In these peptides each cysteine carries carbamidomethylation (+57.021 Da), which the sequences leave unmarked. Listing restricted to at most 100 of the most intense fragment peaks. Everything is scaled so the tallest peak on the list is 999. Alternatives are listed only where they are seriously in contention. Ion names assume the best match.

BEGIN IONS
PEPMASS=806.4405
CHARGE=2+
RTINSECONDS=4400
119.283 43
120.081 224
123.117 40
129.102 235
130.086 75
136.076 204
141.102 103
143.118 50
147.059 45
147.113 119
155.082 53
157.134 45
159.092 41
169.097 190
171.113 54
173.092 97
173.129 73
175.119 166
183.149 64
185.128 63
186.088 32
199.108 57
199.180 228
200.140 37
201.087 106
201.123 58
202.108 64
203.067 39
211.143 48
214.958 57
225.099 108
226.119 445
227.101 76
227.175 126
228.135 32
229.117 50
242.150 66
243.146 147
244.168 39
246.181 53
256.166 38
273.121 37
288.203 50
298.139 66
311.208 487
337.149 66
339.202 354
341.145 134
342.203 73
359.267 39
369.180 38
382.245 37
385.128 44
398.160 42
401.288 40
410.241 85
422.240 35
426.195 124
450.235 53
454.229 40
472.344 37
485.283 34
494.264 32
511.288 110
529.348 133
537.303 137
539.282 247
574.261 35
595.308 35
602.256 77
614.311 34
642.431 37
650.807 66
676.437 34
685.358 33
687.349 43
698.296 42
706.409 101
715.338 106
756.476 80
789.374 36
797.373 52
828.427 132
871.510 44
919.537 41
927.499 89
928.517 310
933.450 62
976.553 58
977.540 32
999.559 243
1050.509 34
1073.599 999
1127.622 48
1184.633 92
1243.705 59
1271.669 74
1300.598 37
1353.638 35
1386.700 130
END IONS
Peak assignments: 147.11 -> y1 +K; 246.18 -> y2 +V; 359.27 -> y3 +L; 472.34 -> y4 +I; 676.44 -> y6 +GF; 919.54 -> y9 +GGE; 976.55 -> y10 +G; 1073.60 -> y11 +P; 537.30 -> y11(2+); 1243.71 -> y13 +GL; 706.41 -> y15(2+) +PA; 201.09 -> b2 +AE; 298.14 -> b3 +P; 369.18 -> b4 +A; 426.20 -> b5 +G; 539.28 -> b6 +L; 129.10 -> y1-18; 130.09 -> y1-17; 789.37 -> b10-18; 173.09 -> a2; 511.29 -> a6; 226.12 -> internal PAG; 242.15 -> internal AGL; 339.20 -> internal PAGL; 120.08 -> immonium F
Proposed sequence: AEPAGLPGGGEGFILVK
Probability correct: 99%
Theoretical neutral mass: 1610.8668 Da; Precursor error: -0.2 ppm; Explained intensity: 40%; Backbone bonds with an ion: 12 of 16; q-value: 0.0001; Protein: WLM domain-containing protein (Esi_0211_0033, D7FR84); Residues: 288-304; Protein's organism: Ectocarpus siliculosus; Observed mass: 1610.866 Da

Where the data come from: The sample comes from Ectocarpus siliculosus. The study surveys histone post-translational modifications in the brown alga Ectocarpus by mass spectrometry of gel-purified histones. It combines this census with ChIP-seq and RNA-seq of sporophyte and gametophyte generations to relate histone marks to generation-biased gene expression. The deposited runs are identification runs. Sample conditions: strain: Ec32; material: histones from isolated nuclei; extract: acid-extracted histones, SDS-PAGE gel band, protease digest. Enzymatic digestion was performed using trypsin. Spectra were recorded on Q Exactive HF-X using HCD fragmentation.